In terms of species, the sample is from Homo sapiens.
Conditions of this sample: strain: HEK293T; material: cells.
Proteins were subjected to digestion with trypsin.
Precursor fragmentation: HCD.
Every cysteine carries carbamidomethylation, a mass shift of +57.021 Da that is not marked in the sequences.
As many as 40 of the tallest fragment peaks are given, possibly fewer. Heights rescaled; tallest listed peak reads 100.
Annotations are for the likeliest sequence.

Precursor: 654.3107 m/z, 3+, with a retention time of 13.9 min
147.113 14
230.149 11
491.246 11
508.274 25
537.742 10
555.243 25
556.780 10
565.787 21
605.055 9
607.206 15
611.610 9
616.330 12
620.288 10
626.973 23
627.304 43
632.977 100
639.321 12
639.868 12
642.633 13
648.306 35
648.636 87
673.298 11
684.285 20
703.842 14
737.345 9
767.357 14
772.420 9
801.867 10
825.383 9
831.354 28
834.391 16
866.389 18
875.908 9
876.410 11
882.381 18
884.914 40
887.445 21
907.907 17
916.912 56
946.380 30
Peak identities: y1 (147.113) | b2 (230.149) | y5-CH4SO (491.246) | b9++ (508.274) | y9++ (537.742) | y5 (555.243) | b10-H2O++ (556.780) | b10++ (565.787) | y16+++ (611.610) | b5 (616.330) | y6-CH4SO (620.288) | p-CH4SO+++ (632.977) | b11++ (639.321) | p-H2O+++ (648.306) | p-NH3+++ (648.636) | y12++ (673.298) | y6 (684.285) | b12++ (703.842) | y13++ (737.345) | y7-CH4SO (767.357) | b7 (772.420) | y14++ (801.867) | b15-H2O++ (825.383) | y7 (831.354) | b15++ (834.391) | y15++ (866.389) | y8-CH4SO (882.381) | y16-CH4SO++ (884.914) | b8 (887.445) | b16++ (907.907) | y16++ (916.912) | y8 (946.380)
Putative peptide: KTEEKGVDKDFESSSM(+15.99)K
Match confidence: 99%
Other possibilities: none found
Mods: oxidation on M16; Formula: C81H133N21O33S; Theoretical neutral mass: 1959.9095 Da; Explained intensity: 84%; Backbone bonds with an ion: 13 of 16; Species: Homo sapiens; Order taken from the database: G6-V7